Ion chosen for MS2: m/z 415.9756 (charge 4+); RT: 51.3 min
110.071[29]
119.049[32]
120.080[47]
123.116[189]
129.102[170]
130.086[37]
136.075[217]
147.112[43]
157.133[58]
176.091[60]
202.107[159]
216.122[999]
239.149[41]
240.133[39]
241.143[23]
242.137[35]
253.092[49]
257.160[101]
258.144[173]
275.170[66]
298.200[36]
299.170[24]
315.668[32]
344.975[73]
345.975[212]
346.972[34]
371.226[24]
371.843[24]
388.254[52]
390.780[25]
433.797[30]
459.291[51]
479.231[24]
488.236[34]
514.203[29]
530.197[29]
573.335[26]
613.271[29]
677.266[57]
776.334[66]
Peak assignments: y1 +K 147.112, y2 +Q 275.170, y3 +I 388.254, y4 +A 459.291, y5 +N 573.335, b4 530.197, b5 +F 677.266, b6 +V 776.334, b8^2 +KA 488.236, y1-H2O 129.102, y1-NH3 130.086, y2-H2O 257.160, y2-NH3 258.144, y3-NH3 371.226, b8-H2O^2 479.231, int. AIN 299.170, int. DHNF 514.203, imm(H) 110.071, imm(F) 120.080, imm(Y) 136.075
Sequence: YDHNFVKAINAIQK
Probability correct: 99%
Elemental formula: C76H117N21O21
Calculated mass: 1659.8733 Da
Precursor mass error: +0.0 ppm
Share of listed intensity explained: 37%
Bond coverage: 9 of 13
Taxon: Homo sapiens
Order not fixed by the main ion series: Y1-N4, K7-A8

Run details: Origin (species): Homo sapiens. HLA ligandomics of clear cell renal cell carcinoma tumors, paired non-tumor kidney tissue and benign tissues was used to find tumor-exclusive HLA-presented peptides. These were intersected with ccRCC-enriched pathway genes from transcriptomics to propose immunotherapy targets. Sample details: material: tumor tissue; clinical group: clear cell renal cell carcinoma; extract: HLA class II peptides (Tü39 and L243 immunoprecipitation). Proteolytic digestion was not part of the sample preparation. The instrument was LTQ Orbitrap, and the fragmentation method was HCD.